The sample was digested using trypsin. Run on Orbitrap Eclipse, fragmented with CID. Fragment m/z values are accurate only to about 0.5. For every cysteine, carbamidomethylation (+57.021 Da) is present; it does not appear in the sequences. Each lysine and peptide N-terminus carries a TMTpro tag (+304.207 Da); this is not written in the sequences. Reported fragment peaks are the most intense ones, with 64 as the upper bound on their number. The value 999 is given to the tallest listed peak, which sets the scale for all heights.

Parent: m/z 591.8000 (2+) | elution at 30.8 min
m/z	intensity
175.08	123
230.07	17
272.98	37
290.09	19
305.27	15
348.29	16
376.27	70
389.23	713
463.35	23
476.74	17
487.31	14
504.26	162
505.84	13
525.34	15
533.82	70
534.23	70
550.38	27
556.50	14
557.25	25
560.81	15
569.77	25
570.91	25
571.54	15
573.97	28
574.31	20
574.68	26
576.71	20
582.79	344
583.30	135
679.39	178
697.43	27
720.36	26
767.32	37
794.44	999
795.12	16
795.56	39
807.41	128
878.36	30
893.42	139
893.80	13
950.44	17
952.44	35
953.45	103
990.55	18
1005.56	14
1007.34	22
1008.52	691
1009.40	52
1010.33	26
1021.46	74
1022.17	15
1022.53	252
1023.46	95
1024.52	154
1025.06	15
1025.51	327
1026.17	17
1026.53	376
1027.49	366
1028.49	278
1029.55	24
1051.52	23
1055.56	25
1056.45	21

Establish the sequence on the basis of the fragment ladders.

Taking the precursor at m/z 591.8000 with its charge of 2+, we get a neutral mass of 1181.585 Da.

From the C-terminus, the y series, with water plus one proton (19.018) as its origin:
y1 175.08: +156.06 = R
y3 389.23: +214.15 = a gap that fits D + V, or L/I + T (order open)
y4 504.26: +115.03 = D
y6 720.36: +216.10 = a gap that fits D + T, or E + S (order open)
y7 807.41: +87.05 = S
Mass difference, last y ion to MH+: 375.18 = A with the terminal +304.21

b series, read from the N-terminus, beginning at a proton (1.007):
b1 376.27: +375.26 = A with the terminal +304.21
b2 463.35: +87.08 = S
b3 550.38: +87.03 = S
b4 679.39: +129.01 = E
b5 794.44: +115.05 = D
b6 893.42: +98.98 = V
b7 1008.52: +115.10 = D
From the last b ion to the whole peptide (MH+, less water): 156.06 = R

So the match is ASSEDVDR, and its mass works out to 1181.585 Da.

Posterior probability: 0.99
Marked peaks:
175.08 y1
348.29 a1
376.27 b1
389.23 y3
463.35 b2
504.26 y4
550.38 b3
582.79 parent-H2O 2+
679.39 b4
720.36 y6
794.44 b5
807.41 y7
893.42 b6
1008.52 b7
1009.40 b7 iso1